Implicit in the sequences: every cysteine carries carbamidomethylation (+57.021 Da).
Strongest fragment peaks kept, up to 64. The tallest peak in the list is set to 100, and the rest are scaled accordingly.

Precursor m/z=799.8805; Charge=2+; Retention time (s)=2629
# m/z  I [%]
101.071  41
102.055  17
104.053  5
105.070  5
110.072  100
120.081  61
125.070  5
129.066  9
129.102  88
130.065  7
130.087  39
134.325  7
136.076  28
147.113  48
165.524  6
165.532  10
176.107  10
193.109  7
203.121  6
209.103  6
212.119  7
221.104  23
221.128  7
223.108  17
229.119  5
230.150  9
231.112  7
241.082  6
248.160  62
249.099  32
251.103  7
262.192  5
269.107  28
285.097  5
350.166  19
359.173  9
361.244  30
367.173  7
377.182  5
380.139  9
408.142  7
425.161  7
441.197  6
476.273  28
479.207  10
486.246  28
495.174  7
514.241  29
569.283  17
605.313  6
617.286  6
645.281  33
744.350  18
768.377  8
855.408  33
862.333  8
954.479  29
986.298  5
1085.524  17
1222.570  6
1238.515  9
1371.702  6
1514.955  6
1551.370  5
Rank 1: FTQHMVSYEDLTK, probability 0.99
Modified residues: none
Molecular formula: C71H107N17O23S
Share of listed intensity explained: 78%
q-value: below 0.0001
Protein match: Phosphatidate phosphatase LPIN3 (Lpin3, Q99PI4)
Protein positions: 454-466
Order not shown by the fragments: F1-Q3
Matched peaks: 110.072 is immonium H, 129.102 is y1-H2O, 248.160 is y2, 120.081 is immonium F, 147.113 is y1, 101.071 is immonium Q, 130.087 is y1-NH3, 645.281 is b5, 855.408 is y7, 361.244 is y3, 514.241 is b4, 954.479 is y8, 136.076 is immonium Y, 486.246 is a4, 476.273 is y4, 269.107 is int HM, 744.350 is b6, 1085.524 is y9, 102.055 is immonium E, 223.108 is int SY-CO, 359.173 is b3-H2O, 1238.515 is b10, 230.150 is y2-H2O, 768.377 is y6, 367.173 is int TQH, 408.142 is int YED, 231.112 is b2-H2O, 251.103 is int SY, 495.174 is int SYED, 221.128 is a2, 617.286 is a5, 605.313 is y5, 1222.570 is y10, 377.182 is b3, 229.119 is int DL, 104.053 is immonium M

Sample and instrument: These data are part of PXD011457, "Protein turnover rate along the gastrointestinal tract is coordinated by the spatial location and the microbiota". The origin of the sample is Mus musculus. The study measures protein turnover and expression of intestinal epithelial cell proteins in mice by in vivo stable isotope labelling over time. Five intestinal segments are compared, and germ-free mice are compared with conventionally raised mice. Digestion of the proteins employed trypsin. MS/MS fragmentation: HCD.